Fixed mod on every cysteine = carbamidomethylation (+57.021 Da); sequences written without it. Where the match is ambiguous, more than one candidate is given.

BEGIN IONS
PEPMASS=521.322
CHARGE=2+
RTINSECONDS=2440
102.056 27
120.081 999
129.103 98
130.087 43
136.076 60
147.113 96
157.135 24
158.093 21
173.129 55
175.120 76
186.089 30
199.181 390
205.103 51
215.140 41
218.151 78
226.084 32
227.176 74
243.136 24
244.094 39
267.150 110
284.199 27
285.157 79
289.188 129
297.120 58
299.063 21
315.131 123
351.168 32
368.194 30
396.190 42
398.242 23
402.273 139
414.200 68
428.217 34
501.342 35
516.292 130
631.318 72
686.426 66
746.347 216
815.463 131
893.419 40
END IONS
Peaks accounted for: y1 (147.113), y2 (218.151), y3 (289.188), y4 (402.273), y5 (501.342), y7 (686.426), y8 (815.463), b2 (227.176), y1-H2O (129.103), y1-NH3 (130.087), a2 (199.181), int AVI (284.199), int NAV (285.157), int ENA-H2O (297.120), int ENA (315.131), int NAVI (398.242), int ENAV (414.200), int LENA (428.217), imm E (102.056)
Peptide matches:
- LLENAVIAAK, 99%
Formula: C47H84N12O14
Calculated mass: 1040.6230 Da
Explained intensity: 44%
Cleavages seen: 7 of 9
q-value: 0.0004
Precursor neutral mass: 1040.629 Da

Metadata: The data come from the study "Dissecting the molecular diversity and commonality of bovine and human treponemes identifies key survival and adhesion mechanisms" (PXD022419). Conditions of this sample: organism: Treponema sp. T19; material: cell pellet. Peptides were produced with trypsin as the protease. Spectra were acquired on Q Exactive.